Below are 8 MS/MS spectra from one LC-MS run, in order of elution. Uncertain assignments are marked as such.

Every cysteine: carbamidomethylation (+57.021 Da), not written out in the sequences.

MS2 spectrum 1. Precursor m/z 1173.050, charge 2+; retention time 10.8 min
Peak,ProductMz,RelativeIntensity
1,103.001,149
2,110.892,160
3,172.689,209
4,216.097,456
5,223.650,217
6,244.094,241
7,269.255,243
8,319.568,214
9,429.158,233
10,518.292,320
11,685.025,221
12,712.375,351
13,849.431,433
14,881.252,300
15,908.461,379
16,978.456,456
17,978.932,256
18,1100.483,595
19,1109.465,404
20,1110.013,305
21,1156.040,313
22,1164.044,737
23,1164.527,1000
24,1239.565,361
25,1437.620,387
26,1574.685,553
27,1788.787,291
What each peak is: b2 = 216.097, int. DQ = 244.094, y4 = 518.292, y6 = 712.375, y7 = 849.431, b8 = 908.461, y8 = 978.456, p-H2O++ = 1164.044, p-NH3++ = 1164.527, b11 = 1239.565, y12 = 1437.620, y13 = 1574.685
First choice: SQNQVTIHSQ(+0.98)DQEHGHKENK - favoured; alternatively SQNQVTIHSQDQ(+0.98)EHGHKENK - outside chance
The site of the modification is ambiguous.

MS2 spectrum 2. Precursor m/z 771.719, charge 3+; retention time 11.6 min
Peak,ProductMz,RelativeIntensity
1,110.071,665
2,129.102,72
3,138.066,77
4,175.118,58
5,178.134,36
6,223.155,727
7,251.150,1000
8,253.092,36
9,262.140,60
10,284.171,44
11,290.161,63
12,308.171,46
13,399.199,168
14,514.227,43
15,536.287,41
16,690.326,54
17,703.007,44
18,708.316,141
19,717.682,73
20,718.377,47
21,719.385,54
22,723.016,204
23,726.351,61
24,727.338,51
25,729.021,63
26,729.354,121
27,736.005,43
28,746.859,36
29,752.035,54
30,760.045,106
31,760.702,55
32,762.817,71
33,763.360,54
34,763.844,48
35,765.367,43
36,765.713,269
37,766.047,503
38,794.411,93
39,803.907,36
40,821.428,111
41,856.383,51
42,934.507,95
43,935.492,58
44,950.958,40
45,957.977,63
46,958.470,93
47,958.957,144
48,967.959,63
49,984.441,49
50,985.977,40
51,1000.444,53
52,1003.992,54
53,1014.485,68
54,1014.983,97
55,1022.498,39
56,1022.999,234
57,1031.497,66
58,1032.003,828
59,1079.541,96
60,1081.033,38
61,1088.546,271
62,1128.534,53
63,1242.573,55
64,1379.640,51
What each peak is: none
First choice: unknown

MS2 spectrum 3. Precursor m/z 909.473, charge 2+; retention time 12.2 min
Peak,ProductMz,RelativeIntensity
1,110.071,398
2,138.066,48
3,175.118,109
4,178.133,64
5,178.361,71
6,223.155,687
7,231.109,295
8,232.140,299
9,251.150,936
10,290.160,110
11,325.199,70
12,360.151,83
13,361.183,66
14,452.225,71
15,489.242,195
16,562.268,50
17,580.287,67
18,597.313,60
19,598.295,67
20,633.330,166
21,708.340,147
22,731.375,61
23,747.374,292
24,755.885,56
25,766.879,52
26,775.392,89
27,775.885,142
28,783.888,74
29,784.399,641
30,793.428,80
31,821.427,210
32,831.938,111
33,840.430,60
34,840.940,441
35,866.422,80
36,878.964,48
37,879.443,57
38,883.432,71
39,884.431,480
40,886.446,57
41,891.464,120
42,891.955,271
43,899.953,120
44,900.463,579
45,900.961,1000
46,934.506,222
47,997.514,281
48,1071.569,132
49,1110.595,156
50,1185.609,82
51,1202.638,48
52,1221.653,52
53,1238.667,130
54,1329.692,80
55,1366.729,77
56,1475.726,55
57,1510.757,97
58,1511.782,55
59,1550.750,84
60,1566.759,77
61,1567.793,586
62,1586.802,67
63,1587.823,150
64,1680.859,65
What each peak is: none
First choice: unidentified

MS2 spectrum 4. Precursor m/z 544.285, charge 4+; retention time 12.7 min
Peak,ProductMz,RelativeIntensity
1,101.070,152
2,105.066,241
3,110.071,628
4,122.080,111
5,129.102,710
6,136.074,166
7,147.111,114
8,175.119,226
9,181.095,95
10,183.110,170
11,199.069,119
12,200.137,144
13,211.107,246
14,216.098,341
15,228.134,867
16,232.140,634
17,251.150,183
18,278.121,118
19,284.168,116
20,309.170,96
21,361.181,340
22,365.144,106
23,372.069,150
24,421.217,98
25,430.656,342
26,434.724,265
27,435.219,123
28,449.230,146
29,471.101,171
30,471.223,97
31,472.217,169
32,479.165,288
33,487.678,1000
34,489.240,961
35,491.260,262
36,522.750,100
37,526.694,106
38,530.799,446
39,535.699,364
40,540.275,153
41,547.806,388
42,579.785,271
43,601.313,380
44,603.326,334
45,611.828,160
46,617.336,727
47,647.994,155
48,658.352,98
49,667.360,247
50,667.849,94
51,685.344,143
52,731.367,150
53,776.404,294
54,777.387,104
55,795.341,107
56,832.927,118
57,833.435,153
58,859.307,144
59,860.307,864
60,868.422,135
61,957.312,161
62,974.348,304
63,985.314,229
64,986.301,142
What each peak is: Q immonium = 101.070, H immonium = 110.071, y1 = 175.119, y3++ = 181.095, b2-NH3 = 199.069, b2 = 216.098, int. LGG = 228.134, y2 = 232.140, y5++ = 309.170, y3 = 361.181, y7++ = 434.724, y4-H2O = 471.223, y4-NH3 = 472.217, y4 = 489.240, y8++ = 491.260, y9++ = 547.806, y10-NH3++ = 603.326, y10++ = 611.828, y5 = 617.336, y11-H2O++ = 667.360, y11-NH3++ = 667.849, y6 = 731.367, y15++ = 833.435, y7 = 868.422
First choice: SQRHLGGSQ(+0.98)QLLHNKQEGR - uncertain; alternatively SQ(+0.98)RHLGGSQQLLHNKQEGR - outside chance; alternatively SQRHLGGSQQ(+0.98)LLHNKQEGR - outside chance

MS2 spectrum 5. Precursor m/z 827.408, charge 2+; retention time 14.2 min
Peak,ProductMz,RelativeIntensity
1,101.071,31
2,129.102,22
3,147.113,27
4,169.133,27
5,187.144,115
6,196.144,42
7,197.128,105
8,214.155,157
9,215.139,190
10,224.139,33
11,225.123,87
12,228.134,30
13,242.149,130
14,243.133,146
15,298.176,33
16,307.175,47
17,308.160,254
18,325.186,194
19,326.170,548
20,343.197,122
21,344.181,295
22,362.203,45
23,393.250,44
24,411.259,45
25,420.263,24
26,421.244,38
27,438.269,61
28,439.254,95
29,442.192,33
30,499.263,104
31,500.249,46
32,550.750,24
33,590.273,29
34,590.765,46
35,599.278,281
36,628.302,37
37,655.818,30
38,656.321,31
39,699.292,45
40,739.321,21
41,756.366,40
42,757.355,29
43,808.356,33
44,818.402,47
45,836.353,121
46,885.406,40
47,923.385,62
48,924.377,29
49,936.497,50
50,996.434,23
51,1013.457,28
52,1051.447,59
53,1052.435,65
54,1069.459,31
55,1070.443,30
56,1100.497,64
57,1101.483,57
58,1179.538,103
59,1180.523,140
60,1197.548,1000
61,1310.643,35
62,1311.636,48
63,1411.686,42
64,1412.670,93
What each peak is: a1 = 101.071, y1-H2O = 129.102, y1 = 147.113, int. IT-CO = 187.144, int. IT-H2O = 197.128, a2 = 214.155, int. IT = 215.139, b2-H2O = 224.139, b2-NH3 = 225.123, b2 = 242.149, int. IPS = 298.176, b3-H2O = 325.186, b3-NH3 = 326.170, b3 = 343.197, y3 = 362.203, b4-H2O = 438.269, b4-NH3 = 439.254, int. PSQE = 442.192, y4 = 499.263, y9++ = 550.750, y10-H2O++ = 590.273, y10-NH3++ = 590.765, y10++ = 599.278, y5 = 628.302, y11++ = 655.818, y11++ 13C = 656.321, int. PSQEQE = 699.292, y6 = 756.366, p-NH3++ = 818.402, y7 = 885.406, y8-NH3 = 996.434, y8 = 1013.457, y9 = 1100.497, y10-H2O = 1179.538, y10-NH3 = 1180.523, y10 = 1197.548, y11 = 1310.643, y11 13C = 1311.636, y12 = 1411.686
First choice: QITIPSQEQEHSQK picked at isotope +1 - uncertain; alternatively Q(+0.98)ITIPSQEQEHSQK - outside chance
The 1 Da shift has two readings: isotope or deamidation.

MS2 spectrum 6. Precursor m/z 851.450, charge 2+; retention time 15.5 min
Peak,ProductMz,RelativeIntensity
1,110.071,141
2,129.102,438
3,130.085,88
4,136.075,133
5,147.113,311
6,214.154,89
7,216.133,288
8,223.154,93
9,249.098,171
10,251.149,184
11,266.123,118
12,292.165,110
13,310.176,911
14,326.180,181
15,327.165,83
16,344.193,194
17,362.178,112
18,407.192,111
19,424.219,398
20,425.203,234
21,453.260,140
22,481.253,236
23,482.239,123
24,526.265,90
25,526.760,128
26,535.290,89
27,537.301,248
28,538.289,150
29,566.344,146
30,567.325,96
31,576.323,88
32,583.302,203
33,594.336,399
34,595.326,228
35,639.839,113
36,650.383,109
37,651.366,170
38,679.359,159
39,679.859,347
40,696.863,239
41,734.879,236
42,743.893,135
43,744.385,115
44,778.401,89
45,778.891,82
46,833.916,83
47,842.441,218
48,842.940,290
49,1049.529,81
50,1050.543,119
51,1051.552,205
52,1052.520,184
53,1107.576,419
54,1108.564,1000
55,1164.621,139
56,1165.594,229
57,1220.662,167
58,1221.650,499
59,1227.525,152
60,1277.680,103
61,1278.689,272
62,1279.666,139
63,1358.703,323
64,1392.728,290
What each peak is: H immonium = 110.071, y1-H2O = 129.102, y1-NH3 = 130.085, Y immonium = 136.075, y1 = 147.113, b2 = 216.133, int. HL-CO = 223.154, int. HL = 251.149, int. QH = 266.123, y2-H2O = 292.165, y2 = 310.176, b3-H2O = 326.180, b3-NH3 = 327.165, b3 = 344.193, y3-NH3 = 407.192, y3 = 424.219, a4 = 453.260, b4 = 481.253, y9++ = 526.265, b10++ = 526.760, y4 = 537.301, a5 = 566.344, b5-H2O = 576.323, b11++ = 583.302, b5 = 594.336, b12++ = 639.839, y5 = 650.383, b6 = 651.366, y12++ = 679.859, b13++ = 696.863, y13-H2O++ = 734.879, y13++ = 743.893, b14++ = 778.401, p-H2O++ = 842.441, p-NH3++ = 842.940, y9 = 1051.552, b10 = 1052.520, y10 = 1108.564, b11 = 1165.594, y11 = 1221.650, b12 = 1278.689, y12 = 1358.703, b13 = 1392.728
First choice: SKQHLGGSQQ(+0.98)LLNYK - uncertain; alternatively SKQHLGGSQ(+0.98)QLLNYK - uncertain
The site of the modification is ambiguous.

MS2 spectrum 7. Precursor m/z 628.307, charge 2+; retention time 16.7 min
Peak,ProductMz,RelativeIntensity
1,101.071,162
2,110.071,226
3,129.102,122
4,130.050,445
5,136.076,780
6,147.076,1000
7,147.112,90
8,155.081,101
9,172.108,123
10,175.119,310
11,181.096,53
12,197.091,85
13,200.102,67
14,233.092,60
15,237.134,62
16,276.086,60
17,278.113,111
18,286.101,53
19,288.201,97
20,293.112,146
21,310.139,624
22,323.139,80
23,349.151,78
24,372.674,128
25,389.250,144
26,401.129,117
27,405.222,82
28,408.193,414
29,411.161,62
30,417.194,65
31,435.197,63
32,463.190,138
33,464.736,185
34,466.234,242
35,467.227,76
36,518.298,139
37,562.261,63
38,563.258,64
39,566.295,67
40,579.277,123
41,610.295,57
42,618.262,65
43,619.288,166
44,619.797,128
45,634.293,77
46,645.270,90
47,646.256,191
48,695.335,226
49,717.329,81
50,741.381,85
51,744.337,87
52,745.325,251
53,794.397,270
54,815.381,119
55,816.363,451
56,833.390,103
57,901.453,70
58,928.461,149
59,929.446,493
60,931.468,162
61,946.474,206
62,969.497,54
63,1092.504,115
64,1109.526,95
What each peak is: a1 = 101.071, H immonium = 110.071, y1-NH3 = 130.050, Y immonium = 136.076, y1 = 147.076, a2 = 172.108, b2 = 200.102, int. HV = 237.134, y2-NH3 = 293.112, y2 = 310.139, b6-H2O++ = 323.139, b7-H2O++ = 372.674, int. PHVA = 405.222, b8-H2O++ = 408.193, b4-H2O = 411.161, b8++ = 417.194, b9-H2O++ = 464.736, p-NH3++ = 619.797, b6-H2O = 645.270, b6-NH3 = 646.256, b7-H2O = 744.337, b7-NH3 = 745.325, b8-H2O = 815.381, b8-NH3 = 816.363, b8 = 833.390, b9-H2O = 928.461, b9-NH3 = 929.446, b9 = 946.474, b10-NH3 = 1092.504, b10 = 1109.526
First choice: QADNPHVALYQ - favoured

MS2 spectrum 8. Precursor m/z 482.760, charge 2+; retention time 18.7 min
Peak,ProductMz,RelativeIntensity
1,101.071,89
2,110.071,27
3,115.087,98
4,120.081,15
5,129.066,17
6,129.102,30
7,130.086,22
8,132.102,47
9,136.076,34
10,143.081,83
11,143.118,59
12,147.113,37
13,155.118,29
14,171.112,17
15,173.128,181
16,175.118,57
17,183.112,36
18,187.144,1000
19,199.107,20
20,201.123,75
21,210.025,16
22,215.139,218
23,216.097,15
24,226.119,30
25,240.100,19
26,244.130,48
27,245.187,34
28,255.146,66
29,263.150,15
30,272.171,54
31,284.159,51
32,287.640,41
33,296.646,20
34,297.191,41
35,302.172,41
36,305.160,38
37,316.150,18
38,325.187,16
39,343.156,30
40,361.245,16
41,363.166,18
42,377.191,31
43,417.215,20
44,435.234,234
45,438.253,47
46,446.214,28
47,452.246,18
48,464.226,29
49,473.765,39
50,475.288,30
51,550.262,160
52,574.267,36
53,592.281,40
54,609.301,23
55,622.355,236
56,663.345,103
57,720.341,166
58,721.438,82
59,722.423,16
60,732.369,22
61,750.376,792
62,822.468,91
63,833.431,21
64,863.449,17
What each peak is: Y immonium = 136.076, int. LS-CO = 173.128, y1 = 175.118, int. LS-H2O = 183.112, a2 = 187.144, int. LS = 201.123, b2 = 215.139, y2-NH3 = 255.146, y2 = 272.171, b3-H2O = 284.159, b3 = 302.172, int. SID = 316.150, y3 = 435.234, y4 = 550.262, y5 = 663.345, y6-H2O = 732.369, y6 = 750.376
First choice: TLSIDYPR - secure
Calculated mass: 963.5025 Da; Matched intensity: 62%

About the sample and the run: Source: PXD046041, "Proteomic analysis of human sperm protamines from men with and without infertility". The sample was obtained from Homo sapiens. The study assesses protamine isoforms and post-translational modifications in human sperm to find how they differ in infertile men with reduced sperm motility or low sperm count. Sperm from fertile normozoospermic men, infertile asthenozoospermic men and infertile oligoasthenoteratozoospermic men were analysed by top-down and bottom-up LC-MS. These bottom-up runs digest gel-isolated protamine bands with trypsin, chymotrypsin or elastase. Sample details: material: sperm; extract: acid-extracted protamines, gel bands of protamine 1 and 2. Protease: trypsin. The mass spectrometer used for acquisition was Orbitrap Fusion Lumos.